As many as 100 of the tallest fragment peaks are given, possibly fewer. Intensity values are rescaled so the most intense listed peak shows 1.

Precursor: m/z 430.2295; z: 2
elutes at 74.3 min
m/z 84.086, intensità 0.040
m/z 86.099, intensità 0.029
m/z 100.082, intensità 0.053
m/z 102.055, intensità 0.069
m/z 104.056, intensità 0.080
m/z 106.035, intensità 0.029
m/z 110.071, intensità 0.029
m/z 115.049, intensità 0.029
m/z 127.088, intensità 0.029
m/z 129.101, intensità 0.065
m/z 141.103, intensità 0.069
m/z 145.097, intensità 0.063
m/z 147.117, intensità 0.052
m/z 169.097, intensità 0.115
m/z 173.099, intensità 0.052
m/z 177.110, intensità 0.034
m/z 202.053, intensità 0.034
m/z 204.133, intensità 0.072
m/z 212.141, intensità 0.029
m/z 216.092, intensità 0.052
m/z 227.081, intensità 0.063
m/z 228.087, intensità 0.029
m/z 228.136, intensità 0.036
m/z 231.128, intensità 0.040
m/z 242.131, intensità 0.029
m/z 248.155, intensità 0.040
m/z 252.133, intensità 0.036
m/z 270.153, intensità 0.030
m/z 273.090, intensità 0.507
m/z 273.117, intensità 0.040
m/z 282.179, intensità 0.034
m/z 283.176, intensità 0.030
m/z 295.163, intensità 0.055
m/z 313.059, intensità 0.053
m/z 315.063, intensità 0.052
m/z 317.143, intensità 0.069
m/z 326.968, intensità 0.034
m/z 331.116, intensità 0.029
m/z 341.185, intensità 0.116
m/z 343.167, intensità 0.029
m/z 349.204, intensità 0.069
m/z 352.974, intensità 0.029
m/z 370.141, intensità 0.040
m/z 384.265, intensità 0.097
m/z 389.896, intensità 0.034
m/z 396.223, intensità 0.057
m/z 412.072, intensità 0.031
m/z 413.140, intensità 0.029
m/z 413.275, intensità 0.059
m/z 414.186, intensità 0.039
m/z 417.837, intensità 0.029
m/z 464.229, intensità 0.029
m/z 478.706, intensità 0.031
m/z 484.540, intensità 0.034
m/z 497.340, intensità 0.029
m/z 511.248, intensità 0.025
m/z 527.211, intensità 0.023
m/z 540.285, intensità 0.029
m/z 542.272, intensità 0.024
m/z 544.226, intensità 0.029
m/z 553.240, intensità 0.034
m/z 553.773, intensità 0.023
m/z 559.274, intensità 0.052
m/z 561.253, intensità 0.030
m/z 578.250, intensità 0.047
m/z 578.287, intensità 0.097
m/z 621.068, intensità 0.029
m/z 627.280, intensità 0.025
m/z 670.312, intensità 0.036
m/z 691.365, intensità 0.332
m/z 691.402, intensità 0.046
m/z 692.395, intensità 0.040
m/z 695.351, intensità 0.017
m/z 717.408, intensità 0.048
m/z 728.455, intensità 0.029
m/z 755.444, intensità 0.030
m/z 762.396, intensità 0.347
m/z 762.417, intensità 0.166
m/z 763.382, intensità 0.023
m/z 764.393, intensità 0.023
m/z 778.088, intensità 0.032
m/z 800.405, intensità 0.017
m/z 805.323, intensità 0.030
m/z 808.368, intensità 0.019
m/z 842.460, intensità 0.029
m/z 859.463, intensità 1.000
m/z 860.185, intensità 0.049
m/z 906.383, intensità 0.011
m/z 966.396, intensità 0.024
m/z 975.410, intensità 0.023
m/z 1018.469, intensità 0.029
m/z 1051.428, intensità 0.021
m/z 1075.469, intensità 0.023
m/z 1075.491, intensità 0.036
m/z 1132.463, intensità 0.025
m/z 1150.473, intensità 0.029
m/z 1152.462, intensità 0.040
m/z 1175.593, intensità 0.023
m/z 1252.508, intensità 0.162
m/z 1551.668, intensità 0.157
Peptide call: PALNDTTK - high
Chemical formula: C36H62N10O14
Calculated mass: 858.4447 Da
Cleavages seen: 5 of 7
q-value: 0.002
Precursor neutral mass: 858.444 Da
Marked peaks:
  762.396 y(7)
  691.365 y(6)
  169.097 b(2)
  578.287 y(5)
  141.103 a(2)
  349.204 y(3)
  129.101 y(1)-H2O
  396.223 b(4)
  282.179 b(3)
  561.253 y(5)-NH3
  86.099 Imm-L/I
  464.229 y(4)
  511.248 b(5)

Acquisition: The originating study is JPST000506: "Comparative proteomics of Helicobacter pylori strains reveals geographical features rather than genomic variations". The enzyme used for digestion was trypsin.